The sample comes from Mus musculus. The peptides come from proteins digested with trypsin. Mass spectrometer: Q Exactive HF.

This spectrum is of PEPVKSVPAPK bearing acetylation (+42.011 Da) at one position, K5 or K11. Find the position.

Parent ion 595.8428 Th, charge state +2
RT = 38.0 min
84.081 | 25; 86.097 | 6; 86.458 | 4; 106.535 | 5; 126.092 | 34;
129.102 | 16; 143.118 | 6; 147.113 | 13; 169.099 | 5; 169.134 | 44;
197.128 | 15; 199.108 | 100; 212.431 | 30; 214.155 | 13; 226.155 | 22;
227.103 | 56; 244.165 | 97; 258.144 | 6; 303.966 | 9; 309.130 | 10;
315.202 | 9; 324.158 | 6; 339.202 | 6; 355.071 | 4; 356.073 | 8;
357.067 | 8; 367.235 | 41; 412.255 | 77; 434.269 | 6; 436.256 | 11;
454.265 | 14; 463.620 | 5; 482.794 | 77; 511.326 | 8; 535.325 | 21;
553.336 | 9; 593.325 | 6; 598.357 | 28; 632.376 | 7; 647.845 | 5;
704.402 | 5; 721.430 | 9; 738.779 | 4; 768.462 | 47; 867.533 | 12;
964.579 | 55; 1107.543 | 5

The site that agrees with y2+ at 244.165, y4+ at 412.255 and y6+ at 598.357 is K5 and not K11. With the modification at K5, the peptide reads PEPVK[Acetyl]SVPAPK.

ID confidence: 99%
Fragment assignments:
  147.113 y1+
  244.165 y2+
  315.202 y3+
  412.255 y4+
  511.326 y5+
  598.357 y6+
  768.462 y7+
  867.533 y8+
  434.269 y8++
  964.579 y9+
  482.794 y9++
  227.103 b2+
  324.158 b3+
  593.325 b5+
  129.102 y1-H2O+
  226.155 y2-H2O+
  199.108 a2+
  169.099 internal PA
  169.134 internal PV-CO
  197.128 internal PV
  258.144 internal K[Acetyl]S
  367.235 internal PVK[Acetyl]
  454.265 internal PVK[Acetyl]S
  553.336 internal PVK[Acetyl]SV
  84.081 imm(K-NH3)
  126.092 imm(K(ac)-NH3)
  143.118 imm(K(ac))